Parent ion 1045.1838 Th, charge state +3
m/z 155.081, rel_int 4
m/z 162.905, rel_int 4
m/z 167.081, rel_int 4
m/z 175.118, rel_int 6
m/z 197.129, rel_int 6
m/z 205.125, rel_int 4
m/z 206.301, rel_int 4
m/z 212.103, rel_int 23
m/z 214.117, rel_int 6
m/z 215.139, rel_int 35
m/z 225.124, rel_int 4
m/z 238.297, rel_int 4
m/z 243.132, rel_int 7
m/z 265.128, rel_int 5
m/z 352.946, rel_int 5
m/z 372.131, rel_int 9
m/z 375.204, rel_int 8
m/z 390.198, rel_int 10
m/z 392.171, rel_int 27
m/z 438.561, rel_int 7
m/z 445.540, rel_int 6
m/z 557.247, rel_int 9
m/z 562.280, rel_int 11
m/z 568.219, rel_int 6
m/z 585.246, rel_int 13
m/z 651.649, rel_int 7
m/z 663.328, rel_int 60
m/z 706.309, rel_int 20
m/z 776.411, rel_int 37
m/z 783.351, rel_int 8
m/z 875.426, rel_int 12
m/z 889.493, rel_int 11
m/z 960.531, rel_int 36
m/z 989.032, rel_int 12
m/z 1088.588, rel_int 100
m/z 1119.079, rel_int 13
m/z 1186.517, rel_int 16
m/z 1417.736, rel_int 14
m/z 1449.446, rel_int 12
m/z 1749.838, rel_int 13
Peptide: ELAPNC(+57.02)NVNFLLSEDGSGKGAALITAVGC(+57.02)R
P(correct): 90%
Modifications: carbamidomethylation on C6 and carbamidomethylation on C29
Elemental formula: C132H217N39O45S2
Calculated mass: 3132.5332 Da
Share of listed intensity explained: 68%
Bond coverage: 10 of 29
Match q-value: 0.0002
Precursor neutral mass: 3132.530 Da
Explained peaks:
175.118: y1
392.171: y3
562.280: y5
663.328: y6
776.411: y7
889.493: y8
960.531: y9
1088.588: y11
1417.736: y15
243.132: b2
225.124: b2-18
215.139: a2
212.103: internal-PN
214.117: internal-NV
372.131: internal-PNC(+57.02)
375.204: internal-NFL
585.246: internal-PNC(+57.02)NV

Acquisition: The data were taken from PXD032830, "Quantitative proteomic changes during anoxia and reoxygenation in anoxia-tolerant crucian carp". The study asks how the proteome of the anoxia-tolerant crucian carp responds to anoxia and reoxygenation. Brain, heart and liver from fish kept in normoxia, five days of anoxia, or five days of anoxia plus one day of reoxygenation (six fish per group) were analysed by label-free proteomics. Tissue lysis, acetone precipitation, reduction and alkylation, trypsin digestion, ZipTip C18 cleanup; nano-LC on a 50 cm PepMap C18 column with a Q Exactive, data-dependent top-10 HCD, label-free quantification. Conditions of this sample: organism: Carassius carassius. enzyme=trypsin. Run on Q Exactive.